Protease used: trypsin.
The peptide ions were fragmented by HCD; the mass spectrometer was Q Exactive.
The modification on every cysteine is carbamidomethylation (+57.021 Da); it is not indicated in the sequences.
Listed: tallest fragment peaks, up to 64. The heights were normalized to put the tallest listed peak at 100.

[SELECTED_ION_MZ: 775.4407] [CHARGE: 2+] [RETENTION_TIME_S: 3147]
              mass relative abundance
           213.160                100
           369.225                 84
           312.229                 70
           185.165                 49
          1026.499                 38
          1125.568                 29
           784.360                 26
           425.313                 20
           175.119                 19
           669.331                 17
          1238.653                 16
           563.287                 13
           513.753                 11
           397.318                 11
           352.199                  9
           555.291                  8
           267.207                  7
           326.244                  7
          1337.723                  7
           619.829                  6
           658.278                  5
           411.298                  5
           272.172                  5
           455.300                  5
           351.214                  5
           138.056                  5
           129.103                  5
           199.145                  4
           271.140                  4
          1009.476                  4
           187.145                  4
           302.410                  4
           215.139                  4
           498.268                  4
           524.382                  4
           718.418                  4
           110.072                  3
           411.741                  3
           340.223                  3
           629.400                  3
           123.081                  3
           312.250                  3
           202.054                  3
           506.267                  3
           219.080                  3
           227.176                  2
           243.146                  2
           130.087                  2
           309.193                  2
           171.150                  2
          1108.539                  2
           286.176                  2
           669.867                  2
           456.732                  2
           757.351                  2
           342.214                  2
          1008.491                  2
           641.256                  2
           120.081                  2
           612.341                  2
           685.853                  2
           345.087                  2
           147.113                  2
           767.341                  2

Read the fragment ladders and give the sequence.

With m/z 775.4407 and charge 2+, the precursor has a neutral mass of 1548.867 Da.

y series from the C-terminal end, starting value H2O + H+ (19.018):
y1 175.119: +156.101 = R
y2 272.172: +97.053 = P
y3 369.225: +97.053 = P
y4 498.268: +129.043 = E
y5 555.291: +57.023 = G
y6 669.331: +114.040 = N
y7 784.360: +115.029 = D
y 1026.499: +242.139 = a gap that may be E + L/I, or K + N (this step gives no order)
y 1125.568: +99.069 = V
y 1238.653: +113.085 = L/I
y 1337.723: +99.070 = V
What is left from the last y ion to MH+: 212.15 = a gap that may be L/I + V (this step gives no order)

From a start of one proton (1.007), the b ions read from the N-terminal end:
b2 213.160: +212.153 = a gap that may be L/I + V (this step gives no order)
b3 312.229: +99.069 = V
b4 425.313: +113.084 = L/I
b5 524.382: +99.069 = V

Reading, N- to C-terminus: {212.153}VLV{242.139}DNGEPPR (unresolved stretches are given as masses). L is written for L/I.

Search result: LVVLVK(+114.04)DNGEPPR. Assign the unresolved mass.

212.153 Da is LV, whose residues add up to 212.152.
242.139 Da is K(+114.04), whose residues add up to 242.138.
Total: 1548.862 Da calculated, 1548.867 Da from the precursor.

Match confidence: firm
Annotation:
VV-CO internal	171.150
y1	175.119
a2	185.165
VV internal	199.145
b2	213.160
y2	272.172
b3	312.229
VK(+114.04) internal	342.214
y3-H2O	351.214
y3-NH3	352.199
y3	369.225
a4	397.318
VVLV internal	411.298
b4	425.313
LVK(+114.04) internal	455.300
y4	498.268
y8++	513.753
b5	524.382
y5	555.291
y9++	563.287
y10++	619.829
y6	669.331
y7-NH3	767.341
y7	784.360
y8-H2O	1008.491
y8-NH3	1009.476
y8	1026.499
y9-NH3	1108.539
y9	1125.568
y10	1238.653
y11	1337.723